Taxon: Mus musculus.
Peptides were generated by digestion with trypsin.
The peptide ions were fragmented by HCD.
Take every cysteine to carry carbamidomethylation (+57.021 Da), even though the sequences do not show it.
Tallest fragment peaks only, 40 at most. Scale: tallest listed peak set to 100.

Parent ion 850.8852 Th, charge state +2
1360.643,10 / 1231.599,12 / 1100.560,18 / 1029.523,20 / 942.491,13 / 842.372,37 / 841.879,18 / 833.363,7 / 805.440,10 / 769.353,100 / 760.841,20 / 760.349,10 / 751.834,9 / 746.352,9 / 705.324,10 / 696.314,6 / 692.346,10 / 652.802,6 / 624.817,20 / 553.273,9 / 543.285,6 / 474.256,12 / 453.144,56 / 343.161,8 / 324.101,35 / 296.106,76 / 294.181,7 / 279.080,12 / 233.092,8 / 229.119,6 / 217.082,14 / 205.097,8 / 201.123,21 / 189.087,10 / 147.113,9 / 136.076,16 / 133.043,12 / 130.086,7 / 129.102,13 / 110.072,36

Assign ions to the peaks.
553.273,y4
624.817,y10(2+)
324.101,b2
453.144,b3
652.802,b10(2+)
696.314,b11(2+)
760.349,b12(2+)
692.346,y5-NH3
942.491,y7-NH3
1029.523,y8-NH3
1100.560,y9-NH3
1231.599,y10-NH3
1360.643,y11-NH3
751.834,b12-NH3(2+)
133.043,a1
296.106,a2
841.879,p-H2O(2+)
842.372,p-NH3(2+)
110.072,imm H
136.076,imm Y

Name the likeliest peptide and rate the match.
{"CYEMASHLRRSQY": "99%"}

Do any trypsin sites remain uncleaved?
Yes, 2; the enzyme did not cut after R9 and R10.

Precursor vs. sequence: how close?
The computed m/z is 850.8852; the error is therefore 0.0 ppm.

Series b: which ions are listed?
b2, b3, b10, b11 and b12.

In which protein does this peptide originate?
Profilin-1 (Pfn1, P62962), residues 128 to 140.